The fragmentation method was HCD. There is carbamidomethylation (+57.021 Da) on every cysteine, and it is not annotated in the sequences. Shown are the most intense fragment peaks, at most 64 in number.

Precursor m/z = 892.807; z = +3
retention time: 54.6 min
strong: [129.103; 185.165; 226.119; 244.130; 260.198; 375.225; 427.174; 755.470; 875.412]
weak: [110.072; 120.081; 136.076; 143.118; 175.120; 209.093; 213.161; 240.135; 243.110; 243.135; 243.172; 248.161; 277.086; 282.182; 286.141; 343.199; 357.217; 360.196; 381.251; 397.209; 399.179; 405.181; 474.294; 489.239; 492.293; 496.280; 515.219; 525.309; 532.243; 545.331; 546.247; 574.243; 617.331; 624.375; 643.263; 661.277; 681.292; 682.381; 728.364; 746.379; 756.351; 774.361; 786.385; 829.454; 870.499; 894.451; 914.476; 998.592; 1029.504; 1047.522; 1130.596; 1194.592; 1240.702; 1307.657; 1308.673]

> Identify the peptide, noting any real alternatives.
VLM[+15.9949]EKEFPGFLENQKDPLAVDKI [0.99]

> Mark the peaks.
- imm. F, 120.081
- a2+, 185.165
- b2+, 213.161
- y2-NH3+, 243.172
- y2+, 260.198
- int(PLA), 282.182
- int(AVD), 286.141
- int(VDK), 343.199
- y3-H2O+, 357.217
- b3+, 360.196
- y3+, 375.225
- int(PLAV), 381.251
- int(DPLA), 397.209
- int(M[+15.9949]EK), 405.181
- y4+, 474.294
- b4+, 489.239
- int(PLAVD), 496.280
- y5+, 545.331
- b5+, 617.331
- int(PLAVDK), 624.375
- b6-CH4SO+, 682.381
- b6-H2O+, 728.364
- b6+, 746.379
- y7+, 755.470
- b7-CH4SO+, 829.454
- y8+, 870.499
- y9+, 998.592
- b9-H2O+, 1029.504
- b9+, 1047.522
- b10-CH4SO+, 1130.596
- b10+, 1194.592
- y11+, 1240.702

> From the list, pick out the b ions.
b2, b3, b4, b5, b6, b9 and b10.

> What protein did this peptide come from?
Protein S100-A10 (S100A10, P60903), residues 33 to 55.